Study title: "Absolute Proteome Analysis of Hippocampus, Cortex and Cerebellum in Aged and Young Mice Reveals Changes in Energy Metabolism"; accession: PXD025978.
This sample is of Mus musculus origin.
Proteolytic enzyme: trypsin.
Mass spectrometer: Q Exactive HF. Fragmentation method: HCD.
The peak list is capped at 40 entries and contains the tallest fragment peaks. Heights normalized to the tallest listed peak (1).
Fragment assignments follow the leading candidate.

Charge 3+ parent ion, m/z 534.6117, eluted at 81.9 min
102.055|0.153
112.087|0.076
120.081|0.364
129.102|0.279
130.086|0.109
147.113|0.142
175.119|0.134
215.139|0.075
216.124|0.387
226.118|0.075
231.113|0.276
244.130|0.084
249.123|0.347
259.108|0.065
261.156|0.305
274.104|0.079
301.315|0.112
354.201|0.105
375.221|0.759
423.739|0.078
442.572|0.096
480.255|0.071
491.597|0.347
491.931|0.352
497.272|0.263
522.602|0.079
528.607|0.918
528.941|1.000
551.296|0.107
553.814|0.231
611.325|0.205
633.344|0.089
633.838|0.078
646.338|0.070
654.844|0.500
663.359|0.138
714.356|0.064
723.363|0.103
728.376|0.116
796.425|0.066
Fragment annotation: y1 +R 175.119; y4 +FAS 480.255; y5 +A 551.296; y6++ +R 354.201; y11++ 663.359; y11+++ 442.572; y12+++ +F 491.597; b12++ 714.356; y7-NH3++ 423.739; y8-NH3++ 497.272; y9-NH3++ 553.814; y10-NH3++ 611.325; y11-NH3++ 654.844; y12-NH3++ 728.376; b2-H2O 259.108; a1 102.055; a2 249.123; p-H2O+++ 528.607; imm R-NH3 112.087; imm F 120.081; y12+++ isotope 491.931; p-H2O+++ isotope 528.941
Likeliest peptide: EFSDIFRRAFASR 90%
Monoisotopic mass: 1600.8110 Da
Mass error: +1.4 ppm
Share of listed intensity explained: 64%
Bond coverage: 6 of 12
Protein match: Vesicle-fusing ATPase (Nsf, P46460)
Residues: 226-238
Precursor neutral mass: 1600.813 Da